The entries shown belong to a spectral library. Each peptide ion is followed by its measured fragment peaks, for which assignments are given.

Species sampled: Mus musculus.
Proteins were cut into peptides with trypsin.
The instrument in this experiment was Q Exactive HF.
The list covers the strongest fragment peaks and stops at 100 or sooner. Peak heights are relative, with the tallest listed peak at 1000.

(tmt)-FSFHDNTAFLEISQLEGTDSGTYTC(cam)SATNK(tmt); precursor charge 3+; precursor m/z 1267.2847
| 101.072 | 67 | Imm-Q
| 105.066 | 40 |
| 110.072 | 142 | Imm-H
| 120.081 | 110 | Imm-F
| 136.076 | 65 | Imm-Y
| 138.055 | 73 |
| 188.160 | 42 |
| 197.129 | 82 |
| 204.087 | 41 |
| 215.139 | 83 | internal LE-CO
| 216.098 | 208 | internal NT
| 225.124 | 43 | internal LE-H2O
| 230.171 | 720 | whole tag
| 233.165 | 57 | internal FL-CO
| 237.123 | 37 |
| 243.134 | 152 | internal LE
| 261.160 | 69 | internal FL
| 311.171 | 63 | internal ISQ-H2O
| 312.156 | 58 |
| 313.243 | 45 |
| 329.182 | 86 | internal ISQ
| 343.125 | 53 |
| 349.244 | 33 | a1
| 360.156 | 22 |
| 374.703 | 55 | b4++
| 376.276 | 462 | y1
| 377.239 | 69 | b1
| 390.203 | 59 | internal FLE
| 432.216 | 195 | b5++
| 447.314 | 36 |
| 464.272 | 127 | b2
| 473.292 | 39 | y2-NH3
| 475.241 | 37 |
| 489.238 | 333 | b6++
| 490.319 | 280 | y2
| 503.287 | 36 | internal FLEI
| 505.321 | 22 |
| 516.759 | 58 |
| 517.259 | 60 |
| 517.750 | 179 |
| 521.753 | 93 |
| 525.765 | 121 |
| 530.256 | 39 |
| 530.757 | 1000 | b7-H2O++
| 539.266 | 37 |
| 539.763 | 503 | b7++
| 544.756 | 33 |
| 552.277 | 66 |
| 553.267 | 195 |
| 557.763 | 50 |
| 561.283 | 66 |
| 566.276 | 751 | b8-H2O++
| 574.778 | 40 |
| 575.281 | 945 | b8++
| 583.345 | 78 | a3
| 591.367 | 353 | y3
| 611.340 | 253 | b3
| 625.813 | 43 |
| 626.308 | 54 |
| 634.818 | 368 |
| 639.811 | 50 | b9-H2O++
| 640.307 | 101 | b9-NH3++
| 648.314 | 44 |
| 648.815 | 797 | b9++
| 662.404 | 226 | y4
| 691.359 | 63 |
| 696.850 | 38 | b10-NH3++
| 705.357 | 282 | b10++
| 720.404 | 83 | a4
| 748.398 | 222 | b4
| 749.443 | 240 | y5
| 755.879 | 57 |
| 760.870 | 39 | b11-H2O++
| 761.373 | 65 | b11-NH3++
| 765.425 | 34 |
| 769.879 | 445 | b11++
| 860.929 | 54 | b13-H2O++
| 863.426 | 391 | b5
| 892.440 | 49 | y6-NH3
| 909.468 | 285 | y6
| 977.471 | 148 | b6
| 1010.515 | 356 | y7
| 1034.502 | 46 |
| 1050.524 | 61 | a7
| 1060.508 | 77 | b7-H2O
| 1078.520 | 132 | b7
| 1105.528 | 38 |
| 1121.557 | 60 | a8
| 1131.544 | 51 | y19++
| 1149.554 | 223 | b8
| 1173.580 | 146 | y8
| 1269.630 | 55 |
| 1274.620 | 45 | y9
| 1296.623 | 167 | b9
| 1331.643 | 87 | y10
| 1409.709 | 88 | b10
| 1418.681 | 86 | y11
| 1533.694 | 44 | y12
| 1538.751 | 99 | b11
| 1691.774 | 44 | y14
Chance of being right: 99%

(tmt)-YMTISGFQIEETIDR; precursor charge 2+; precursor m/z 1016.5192
| 101.071 | 53 | Imm-Q
| 102.055 | 40 | Imm-E
| 110.072 | 84 |
| 112.087 | 46 | Imm-R-NH3
| 115.087 | 21 |
| 116.071 | 38 |
| 120.081 | 202 | Imm-F
| 136.076 | 69 | Imm-Y
| 138.055 | 30 |
| 143.118 | 80 |
| 158.092 | 65 | y1-NH3
| 173.150 | 42 |
| 175.119 | 425 | y1
| 175.157 | 35 |
| 176.160 | 62 |
| 183.150 | 29 |
| 185.092 | 23 |
| 186.153 | 47 |
| 187.144 | 29 |
| 188.160 | 96 |
| 193.097 | 74 |
| 197.128 | 34 |
| 199.108 | 23 |
| 201.124 | 20 |
| 213.088 | 31 |
| 215.139 | 30 |
| 226.119 | 22 |
| 227.103 | 23 |
| 229.118 | 25 |
| 229.166 | 32 |
| 230.170 | 1000 | whole tag
| 240.135 | 54 | internal ISG-H2O
| 241.082 | 29 |
| 243.134 | 26 |
| 258.145 | 21 | internal ISG
| 259.092 | 32 |
| 273.120 | 70 | y2-NH3
| 273.212 | 32 |
| 276.134 | 48 |
| 283.140 | 34 |
| 292.129 | 29 | internal SGF
| 300.156 | 22 |
| 301.208 | 41 |
| 301.243 | 32 |
| 315.260 | 70 |
| 333.155 | 24 | internal GFQ
| 339.202 | 33 |
| 340.167 | 46 |
| 343.254 | 102 |
| 365.239 | 170 | a1
| 376.276 | 231 |
| 393.234 | 266 | b1
| 403.230 | 24 | y3
| 420.188 | 43 | internal SGFQ
| 430.287 | 94 |
| 488.252 | 21 |
| 496.279 | 44 | a2
| 501.359 | 26 |
| 504.278 | 73 | y4
| 505.319 | 27 |
| 523.346 | 24 |
| 524.275 | 148 | b2
| 529.316 | 42 |
| 529.358 | 42 |
| 581.296 | 39 |
| 597.329 | 55 | a3
| 607.313 | 55 | b3-H2O
| 625.323 | 196 | b3
| 628.398 | 32 |
| 633.322 | 56 | y5
| 658.398 | 131 |
| 701.439 | 25 |
| 709.409 | 20 |
| 710.412 | 35 | a4
| 720.397 | 21 | b4-H2O
| 729.436 | 95 |
| 738.407 | 94 | b4
| 762.366 | 21 | y6
| 825.437 | 57 | b5
| 836.450 | 21 |
| 840.444 | 39 |
| 842.520 | 36 |
| 864.451 | 28 | b6-H2O
| 875.448 | 20 | y7
| 882.459 | 89 | b6
| 925.533 | 21 |
| 957.544 | 29 |
| 1001.539 | 35 | a7
| 1029.529 | 41 | b7
| 1046.552 | 22 |
| 1157.592 | 44 | b8
| 1158.592 | 44 | b8 M+1
| 1207.596 | 24 | y10
| 1294.631 | 51 | y11
| 1407.709 | 22 | y12
| 1508.752 | 26 | y13
| 1639.794 | 21 | y14
| 1640.795 | 31 | y14 M+1
| 1874.890 | 28 |
| 1875.899 | 38 |
Chance of being right: 99%

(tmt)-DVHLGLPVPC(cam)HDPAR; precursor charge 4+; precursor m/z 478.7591
| 102.056 | 23 |
| 110.072 | 1000 | Imm-H
| 112.087 | 10 | Imm-R-NH3
| 115.087 | 107 |
| 116.071 | 31 |
| 120.081 | 53 |
| 133.043 | 20 | Imm-C(cam)
| 136.076 | 31 |
| 138.066 | 18 |
| 141.102 | 33 | internal PA-CO
| 143.118 | 65 | internal LG-CO
| 157.109 | 10 | y1-H2O
| 158.092 | 33 | y1-NH3
| 169.097 | 42 | internal PA
| 169.134 | 301 | internal PV-CO
| 171.113 | 34 | internal LG
| 173.150 | 21 |
| 175.119 | 318 | y1
| 175.157 | 20 |
| 183.150 | 19 |
| 186.124 | 24 |
| 197.129 | 61 | internal PV
| 213.088 | 21 | internal DP
| 229.130 | 29 | y2-NH3
| 230.096 | 96 | internal PC(cam)-CO
| 230.171 | 220 | whole tag
| 237.135 | 27 | internal VH
| 246.156 | 15 | y2
| 251.140 | 19 |
| 253.093 | 104 | internal HD
| 255.146 | 17 |
| 258.091 | 84 | internal PC(cam)
| 268.166 | 38 | internal GLP
| 273.213 | 56 |
| 277.169 | 285 |
| 283.177 | 24 |
| 290.666 | 23 |
| 291.147 | 12 |
| 291.166 | 354 | b3++
| 298.097 | 41 | internal C(cam)H
| 298.151 | 47 | y5++
| 302.588 | 17 |
| 315.260 | 54 |
| 325.198 | 43 | y3-H2O
| 326.183 | 90 | y3-NH3
| 332.098 | 18 |
| 333.711 | 25 |
| 337.654 | 23 |
| 343.209 | 916 | y3
| 343.252 | 50 |
| 345.197 | 455 | b1
| 347.708 | 118 | b4++
| 350.110 | 19 |
| 359.214 | 10 |
| 375.718 | 28 |
| 376.219 | 664 | b5++
| 376.276 | 131 |
| 378.167 | 63 | y6++
| 395.150 | 32 | internal PC(cam)H
| 413.124 | 69 | internal C(cam)HD
| 416.237 | 22 |
| 416.271 | 209 | a2
| 418.764 | 141 |
| 425.280 | 19 |
| 426.693 | 109 | y7++
| 432.761 | 180 | b6++
| 441.121 | 23 |
| 441.210 | 22 | y4-NH3
| 443.264 | 24 |
| 443.291 | 26 |
| 444.266 | 588 | b2
| 446.244 | 20 |
| 447.313 | 37 |
| 458.236 | 83 | y4
| 461.301 | 376 |
| 481.287 | 22 | b7++
| 489.361 | 23 |
| 510.177 | 159 | internal PC(cam)HD
| 553.331 | 105 | a3
| 578.270 | 16 | y5-NH3
| 580.325 | 11 |
| 581.326 | 395 | b3
| 595.296 | 111 | y5
| 688.373 | 48 |
| 694.409 | 39 | b4
| 751.431 | 116 | b5
| 755.327 | 81 | y6
| 761.372 | 17 |
| 835.352 | 18 | y7-NH3
| 836.521 | 24 | a6
| 852.379 | 242 | y7
| 864.515 | 67 | b6
| 951.445 | 11 | y8
| 1048.505 | 31 | y9
Chance of being right: 99%

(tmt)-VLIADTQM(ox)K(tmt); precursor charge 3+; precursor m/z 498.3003
| 101.072 | 90 | Imm-Q
| 110.072 | 45 |
| 119.082 | 55 |
| 120.081 | 22 |
| 133.043 | 21 |
| 136.076 | 21 |
| 141.066 | 20 |
| 144.066 | 18 |
| 153.066 | 34 |
| 153.102 | 19 |
| 155.082 | 25 |
| 157.126 | 16 |
| 159.077 | 18 | internal AD-CO
| 167.082 | 60 |
| 170.093 | 17 |
| 171.077 | 41 |
| 173.150 | 30 |
| 175.120 | 24 |
| 175.157 | 15 |
| 176.160 | 26 |
| 186.153 | 21 |
| 187.071 | 31 | internal AD
| 188.160 | 28 |
| 189.087 | 28 | internal DT-CO
| 193.142 | 25 |
| 195.077 | 110 |
| 199.072 | 73 | internal DT-H2O
| 212.103 | 32 | internal TQ-H2O
| 214.589 | 18 |
| 216.098 | 60 |
| 217.083 | 30 | internal DT
| 229.167 | 17 |
| 230.114 | 21 | internal TQ
| 230.160 | 54 |
| 230.171 | 611 | whole tag
| 248.180 | 28 |
| 259.075 | 18 |
| 270.109 | 32 |
| 273.213 | 29 |
| 285.185 | 46 |
| 285.676 | 61 |
| 287.135 | 17 |
| 301.207 | 18 |
| 301.244 | 217 | a1
| 305.182 | 21 |
| 305.674 | 20 |
| 313.244 | 25 |
| 317.183 | 40 |
| 318.189 | 54 |
| 328.236 | 19 |
| 328.255 | 25 |
| 329.239 | 497 | b1
| 331.254 | 20 |
| 332.286 | 18 |
| 359.250 | 20 | y1-NH3
| 375.274 | 26 |
| 376.276 | 655 | y1
| 386.261 | 35 |
| 388.240 | 62 |
| 388.299 | 19 |
| 414.328 | 87 | a2
| 421.271 | 22 |
| 431.284 | 16 |
| 432.290 | 53 |
| 441.321 | 24 |
| 442.323 | 1000 | b2
| 458.311 | 23 |
| 459.313 | 497 | y2-CH4SO
| 473.329 | 32 |
| 475.346 | 56 |
| 480.276 | 18 |
| 501.324 | 84 |
| 523.312 | 153 | y2
| 527.413 | 83 | a3
| 554.409 | 23 |
| 555.408 | 580 | b3
| 569.349 | 18 |
| 570.345 | 226 |
| 572.360 | 40 |
| 587.372 | 79 | y3-CH4SO
| 606.384 | 38 |
| 626.445 | 232 | b4
| 627.372 | 16 |
| 634.346 | 25 | y3-NH3
| 643.471 | 23 |
| 651.371 | 16 | y3
| 688.421 | 19 | y4-CH4SO
| 732.391 | 16 |
| 741.472 | 314 | b5
| 789.416 | 21 |
| 824.509 | 20 | b6-H2O
| 842.518 | 15 | b6
Chance of being right: 99%